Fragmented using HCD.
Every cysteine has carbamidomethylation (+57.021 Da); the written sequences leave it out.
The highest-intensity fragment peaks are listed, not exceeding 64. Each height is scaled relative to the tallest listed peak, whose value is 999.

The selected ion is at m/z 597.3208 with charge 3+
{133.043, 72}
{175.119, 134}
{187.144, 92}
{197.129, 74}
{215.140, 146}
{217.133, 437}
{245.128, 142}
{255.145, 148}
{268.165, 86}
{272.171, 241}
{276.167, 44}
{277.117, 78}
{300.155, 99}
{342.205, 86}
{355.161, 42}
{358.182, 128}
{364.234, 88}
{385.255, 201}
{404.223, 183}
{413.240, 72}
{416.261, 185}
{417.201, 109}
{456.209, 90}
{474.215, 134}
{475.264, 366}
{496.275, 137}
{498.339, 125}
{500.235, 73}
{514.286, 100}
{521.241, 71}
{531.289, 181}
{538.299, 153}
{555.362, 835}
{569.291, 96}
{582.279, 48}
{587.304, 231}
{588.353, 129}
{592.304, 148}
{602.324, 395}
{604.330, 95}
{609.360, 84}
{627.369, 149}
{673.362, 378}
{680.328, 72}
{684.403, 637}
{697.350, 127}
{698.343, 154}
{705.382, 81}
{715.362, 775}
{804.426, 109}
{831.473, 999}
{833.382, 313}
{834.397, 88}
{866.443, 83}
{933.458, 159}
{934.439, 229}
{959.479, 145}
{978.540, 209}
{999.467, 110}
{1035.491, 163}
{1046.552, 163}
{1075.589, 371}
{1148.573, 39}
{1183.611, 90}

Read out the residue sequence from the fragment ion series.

The precursor ion (m/z 597.3208, charge 3+) has a neutral mass of 1788.941 Da.

y ladder, starting at 19.018 for water plus a proton, read from the C-terminus:
y1 175.119: +156.101 = R
y2 272.171: +97.052 = P
y3 385.255: +113.084 = L/I
y4 498.339: +113.084 = L/I
y5 555.362: +57.023 = G
y6 684.403: +129.041 = E
y7 831.473: +147.070 = F
y8 978.540: +147.067 = F
y9 1075.589: +97.049 = P
The gap from the last y ion to the whole peptide (MH+) is 714.36, which corresponds to an unread stretch

b ions: N-terminus first, starting mass one proton (1.007):
b 474.215: +473.208 = an unread stretch
b 587.304: +113.089 = L/I
b 715.362: +128.058 = Q
b 959.479: +244.117 = possibly F + P, or L/I + M

The steps fix [gap 473.208]LQPFFEGLLPR, where a mass stands for residues that they leave open. Any L could be I.

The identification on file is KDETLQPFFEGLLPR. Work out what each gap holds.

- KDET: calculated 473.212, observed 473.208
The peptide's calculated mass is 1788.941 Da.

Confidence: near certain
Labelled peaks: 175.119 is y1 | 187.144 is TL-CO internal | 197.129 is TL-H2O internal | 215.140 is TL internal | 217.133 is PF-CO internal | 245.128 is PF internal | 255.145 is y2-NH3 | 272.171 is y2 | 277.117 is FE internal | 300.155 is EGL internal | 355.161 is b3-H2O | 358.182 is b6++ | 385.255 is y3 | 413.240 is EGLL internal | 456.209 is b4-H2O | 474.215 is b4 | 498.339 is y4 | 521.241 is PFFE internal | 538.299 is y9++ | 555.362 is y5 | 569.291 is b5-H2O | 587.304 is b5 | 602.324 is y10++ | 684.403 is y6 | 697.350 is b6-H2O | 698.343 is b6-NH3 | 715.362 is b6 | 831.473 is y7 | 959.479 is b8 | 978.540 is y8 | 1075.589 is y9